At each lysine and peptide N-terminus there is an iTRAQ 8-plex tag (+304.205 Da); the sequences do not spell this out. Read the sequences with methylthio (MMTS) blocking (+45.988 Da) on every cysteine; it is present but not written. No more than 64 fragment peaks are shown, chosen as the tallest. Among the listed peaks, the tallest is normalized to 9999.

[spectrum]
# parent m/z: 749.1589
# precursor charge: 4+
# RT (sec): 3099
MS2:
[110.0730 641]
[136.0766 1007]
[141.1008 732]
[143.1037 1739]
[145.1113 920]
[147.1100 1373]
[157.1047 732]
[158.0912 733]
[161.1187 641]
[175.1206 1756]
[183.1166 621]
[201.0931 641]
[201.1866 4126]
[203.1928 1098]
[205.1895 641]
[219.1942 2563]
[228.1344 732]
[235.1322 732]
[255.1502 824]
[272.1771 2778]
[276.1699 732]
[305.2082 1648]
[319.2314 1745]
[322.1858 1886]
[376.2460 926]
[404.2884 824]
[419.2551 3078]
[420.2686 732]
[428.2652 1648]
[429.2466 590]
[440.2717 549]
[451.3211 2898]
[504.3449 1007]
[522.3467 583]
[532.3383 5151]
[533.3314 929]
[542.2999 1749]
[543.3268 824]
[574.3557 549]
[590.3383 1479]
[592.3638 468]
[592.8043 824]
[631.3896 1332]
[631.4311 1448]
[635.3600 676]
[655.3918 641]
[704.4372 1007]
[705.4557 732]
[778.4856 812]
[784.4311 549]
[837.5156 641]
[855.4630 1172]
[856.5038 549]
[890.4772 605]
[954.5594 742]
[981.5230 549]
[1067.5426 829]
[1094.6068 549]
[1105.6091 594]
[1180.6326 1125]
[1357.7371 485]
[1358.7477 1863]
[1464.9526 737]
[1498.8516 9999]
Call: NLVFEDNDNKLEVAELNGVPR
Confidence: confident, 99%
Molecular formula: C117[13C]14H213N35[15N]2O42 | Theoretical neutral mass: 2992.6079 Da | Matched intensity: 28% | Cleavages seen: 10 of 20 | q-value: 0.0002 | Species: Homo sapiens
Explained peaks: y1-17 (158.0912), y1 (175.1206), y2-17 (255.1502), y2 (272.1771), b1 (419.2551), y4 (428.2652), a2 (504.3449), b2 (532.3383), y5 (542.2999), y6 (655.3918), b4 (778.4856), y7 (784.4311), y8 (855.4630), b5-17 (890.4772), b14^2+ (1105.6091)

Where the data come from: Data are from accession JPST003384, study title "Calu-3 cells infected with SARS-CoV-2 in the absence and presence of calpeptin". The sample was obtained from Homo sapiens. Recorded for this sample: strain: Calu-3; material: cells. The peptides come from proteins digested with trypsin. Acquisition was done on TripleTOF 5600.